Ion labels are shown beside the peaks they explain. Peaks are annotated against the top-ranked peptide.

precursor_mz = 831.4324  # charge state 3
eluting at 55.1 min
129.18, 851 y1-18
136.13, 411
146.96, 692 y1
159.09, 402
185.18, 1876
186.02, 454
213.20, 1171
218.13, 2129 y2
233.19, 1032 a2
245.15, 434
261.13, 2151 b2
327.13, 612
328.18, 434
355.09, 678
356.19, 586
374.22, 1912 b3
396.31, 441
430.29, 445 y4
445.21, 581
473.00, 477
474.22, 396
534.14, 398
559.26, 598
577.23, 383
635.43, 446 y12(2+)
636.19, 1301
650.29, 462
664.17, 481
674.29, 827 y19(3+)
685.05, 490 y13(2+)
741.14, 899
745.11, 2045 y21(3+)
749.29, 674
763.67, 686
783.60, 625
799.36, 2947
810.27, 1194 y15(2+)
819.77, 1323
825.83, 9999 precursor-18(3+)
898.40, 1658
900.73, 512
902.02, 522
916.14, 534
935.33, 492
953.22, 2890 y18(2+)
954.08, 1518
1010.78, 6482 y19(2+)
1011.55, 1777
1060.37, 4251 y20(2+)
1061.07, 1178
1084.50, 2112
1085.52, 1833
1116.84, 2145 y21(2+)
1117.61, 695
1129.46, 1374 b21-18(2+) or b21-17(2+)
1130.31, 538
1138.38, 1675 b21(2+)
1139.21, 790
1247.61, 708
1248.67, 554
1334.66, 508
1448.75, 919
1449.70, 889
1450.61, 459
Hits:
1. EMLVDGQTHLVLIREEAGAPDAK | 99%
Mods: none | Chemical formula: C107H178N30O36S | Precursor mass error: +0.5 ppm | Explained intensity: 53% | Cleavages seen: 10 of 22 | From protein: Arf-GAP with GTPase, ANK repeat and PH domain-containing protein 2 (Agap2, Q3UHD9) | Position in protein: 439-461 | Order not fixed by the main ion series: E1-M2, G6-T8, H9-L10, L12-A19, P20-D21

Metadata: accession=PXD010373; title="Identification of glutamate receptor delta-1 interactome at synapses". organism=Mus musculus. Recorded for this sample: strain: Swiss; material: brain synaptic membrane fraction; time: postnatal day 15; extract: immunoprecipitation, on-bead tryptic digest. Protein digestion was performed with trypsin. Fragmentation: HCD; instrument: Orbitrap Fusion Lumos. Low-resolution MS/MS; allow 0.5 m/z on fragment masses.